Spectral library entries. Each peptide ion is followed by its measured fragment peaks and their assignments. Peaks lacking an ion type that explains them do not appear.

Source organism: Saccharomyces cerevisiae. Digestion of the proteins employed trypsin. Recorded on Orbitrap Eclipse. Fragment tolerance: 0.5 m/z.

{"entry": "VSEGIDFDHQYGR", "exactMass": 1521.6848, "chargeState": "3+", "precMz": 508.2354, "mz_array": [159.2,187.2,298.2,316.1,330.6,388.2,446.3,462.0,475.5,502.4,519.3,576.0,601.3,604.4,659.8,660.3,668.9,712.3], "intensity_array": [4,11,6,2,3,3,3,11,5,5,15,11,1,46,13,11,100,71], "ann": ["a2","b2","b3-18","b3","y5^2","y6^2","y11^3","y7^2","y12^3","parent-18^3","y8^2","y9^2","b6","y10^2","y11-18^2","y5","y11^2","y12^2"]}
Chance of being right: 99%